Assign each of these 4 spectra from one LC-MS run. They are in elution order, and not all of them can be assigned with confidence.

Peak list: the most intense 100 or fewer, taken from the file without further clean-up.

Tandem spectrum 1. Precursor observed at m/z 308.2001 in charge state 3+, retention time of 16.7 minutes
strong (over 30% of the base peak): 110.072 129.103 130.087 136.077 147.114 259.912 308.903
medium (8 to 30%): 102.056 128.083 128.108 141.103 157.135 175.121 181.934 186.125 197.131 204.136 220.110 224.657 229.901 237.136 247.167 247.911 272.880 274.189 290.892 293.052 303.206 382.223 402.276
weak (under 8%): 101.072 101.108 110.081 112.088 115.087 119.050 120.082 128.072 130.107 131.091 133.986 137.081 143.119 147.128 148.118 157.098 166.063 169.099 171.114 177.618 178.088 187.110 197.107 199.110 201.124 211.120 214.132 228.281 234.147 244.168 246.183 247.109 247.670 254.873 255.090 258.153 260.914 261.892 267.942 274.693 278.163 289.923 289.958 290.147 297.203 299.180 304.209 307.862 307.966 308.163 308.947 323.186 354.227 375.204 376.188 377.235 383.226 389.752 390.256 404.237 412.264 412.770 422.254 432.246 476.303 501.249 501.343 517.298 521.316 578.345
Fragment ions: 129.103 (y1-H2O), 147.114 (y1), 110.072 (Imm-H), 130.087 (y1-NH3), 303.206 (y3), 237.136 (b2), 402.276 (y4), 412.264 (y7++), 130.107 (y1-H2O iso1), 422.254 (b3), 246.183 (y2), 501.343 (y5), 101.108 (Imm-K), 304.209 (y3 iso1), 412.770 (y7++ iso1), 131.091 (y1-NH3 iso1), 148.118 (y1 iso1)
Call: VHK[+57.0215]VVGVK
Estimated confidence: likely
Other contenders: n/a

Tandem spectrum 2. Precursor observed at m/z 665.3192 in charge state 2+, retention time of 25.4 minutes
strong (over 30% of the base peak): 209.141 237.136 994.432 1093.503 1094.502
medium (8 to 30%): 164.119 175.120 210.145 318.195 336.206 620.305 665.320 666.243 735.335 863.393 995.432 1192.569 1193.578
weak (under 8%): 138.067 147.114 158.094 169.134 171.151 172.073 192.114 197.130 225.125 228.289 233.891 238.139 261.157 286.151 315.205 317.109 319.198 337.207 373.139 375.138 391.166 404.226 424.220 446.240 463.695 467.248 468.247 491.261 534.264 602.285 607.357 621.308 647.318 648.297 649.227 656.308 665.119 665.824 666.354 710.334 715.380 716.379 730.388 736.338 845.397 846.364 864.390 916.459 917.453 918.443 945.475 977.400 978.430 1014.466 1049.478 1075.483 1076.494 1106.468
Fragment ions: 1093.503 (y9), 209.141 (a2), 237.136 (b2), 1094.502 (y9 iso1), 994.432 (y8), 1192.569 (y10), 318.195 (b3-H2O), 665.320 (parent++), 620.305 (y5), 995.432 (y8 iso1), 336.206 (b3), 863.393 (y7), 175.120 (y1), 1193.578 (y10 iso1), 735.335 (y6), 210.145 (a2 iso1), 491.261 (y4), 665.824 (parent++ iso1), 238.139 (b2 iso1), 319.198 (b3-H2O iso1), 621.308 (y5 iso1), 846.364 (y7-NH3), 864.390 (y7 iso1), 467.248 (b4), 1075.483 (y9-H2O), 656.308 (parent-H2O++), 286.151 (y2-NH3), 736.338 (y6 iso1), 710.334 (b6), 158.094 (y1-NH3), 337.207 (b3 iso1), 977.400 (y8-NH3), 373.139 (internal QDE), 375.138 (internal MQD), 404.226 (y3)
Call: HVVMQDESTQR
Estimated confidence: confident
Other contenders: n/a
Theoretical neutral mass: 1328.6143 Da
Backbone bonds with an ion: 9 of 10
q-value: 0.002

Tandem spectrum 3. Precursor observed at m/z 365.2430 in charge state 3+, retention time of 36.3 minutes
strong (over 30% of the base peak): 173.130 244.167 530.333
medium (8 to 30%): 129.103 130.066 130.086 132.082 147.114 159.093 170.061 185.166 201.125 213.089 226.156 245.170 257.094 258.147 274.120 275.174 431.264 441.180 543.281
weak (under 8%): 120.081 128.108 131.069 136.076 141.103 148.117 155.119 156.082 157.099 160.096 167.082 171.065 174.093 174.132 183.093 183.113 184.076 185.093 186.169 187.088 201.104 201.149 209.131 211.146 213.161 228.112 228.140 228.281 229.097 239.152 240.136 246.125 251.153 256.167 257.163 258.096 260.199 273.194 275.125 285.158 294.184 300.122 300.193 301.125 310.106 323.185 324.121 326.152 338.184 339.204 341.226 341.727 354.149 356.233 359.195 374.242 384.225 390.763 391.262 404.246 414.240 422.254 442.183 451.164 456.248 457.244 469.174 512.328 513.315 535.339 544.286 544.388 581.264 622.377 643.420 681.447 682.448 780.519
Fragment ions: 129.103 (y1-H2O), 147.114 (y1), 185.166 (a2), 130.086 (y1-NH3), 681.447 (y5), 341.226 (y5++), 544.388 (y4), 682.448 (y5 iso1), 213.161 (b2), 260.199 (y2), 780.519 (y6), 390.763 (y6++), 341.727 (y5++ iso1), 391.262 (y6++ iso1), 148.117 (y1 iso1), 186.169 (a2 iso1)
Call: LVTVHK[+57.0215]VLK
Estimated confidence: unlikely
Other contenders: n/a

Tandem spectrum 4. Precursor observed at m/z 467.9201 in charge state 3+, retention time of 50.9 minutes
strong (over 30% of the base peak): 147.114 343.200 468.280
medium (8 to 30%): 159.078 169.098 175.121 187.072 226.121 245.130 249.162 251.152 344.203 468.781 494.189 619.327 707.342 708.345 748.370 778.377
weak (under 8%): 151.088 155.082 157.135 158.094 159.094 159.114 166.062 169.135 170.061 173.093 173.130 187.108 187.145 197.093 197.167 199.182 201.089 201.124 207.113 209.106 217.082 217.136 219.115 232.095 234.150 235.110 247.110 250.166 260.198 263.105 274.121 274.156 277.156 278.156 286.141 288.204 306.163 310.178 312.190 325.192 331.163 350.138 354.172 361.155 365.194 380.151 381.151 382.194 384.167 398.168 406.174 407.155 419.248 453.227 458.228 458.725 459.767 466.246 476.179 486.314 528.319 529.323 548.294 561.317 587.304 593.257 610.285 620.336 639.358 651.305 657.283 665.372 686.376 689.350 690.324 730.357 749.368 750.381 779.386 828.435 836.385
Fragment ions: 147.114 (y1), 707.342 (y6), 708.345 (y6 iso1), 778.377 (y7), 458.228 (y8++), 610.285 (y5), 312.190 (b5++), 593.257 (y5-NH3), 354.172 (y6++), 310.178 (y2), 779.386 (y7 iso1), 486.314 (b4), 690.324 (y6-NH3)
Call: KLPFHAPGENYK as its M+1 isotope
Estimated confidence: confident
Other contenders: n/a
Theoretical neutral mass: 1399.7248 Da
Backbone bonds with an ion: 6 of 11
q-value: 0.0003

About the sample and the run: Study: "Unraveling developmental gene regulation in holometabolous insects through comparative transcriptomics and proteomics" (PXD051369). The biological source of the sample is Bombyx mori. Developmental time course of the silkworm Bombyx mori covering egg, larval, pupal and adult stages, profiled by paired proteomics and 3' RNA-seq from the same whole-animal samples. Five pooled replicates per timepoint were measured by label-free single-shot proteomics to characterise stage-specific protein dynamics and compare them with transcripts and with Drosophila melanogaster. Sample details: material: whole animal; time: egg, freshly laid (white); stage: egg. Enzyme used for proteolysis: trypsin. Spectra were recorded on Orbitrap Exploris 480 using HCD fragmentation.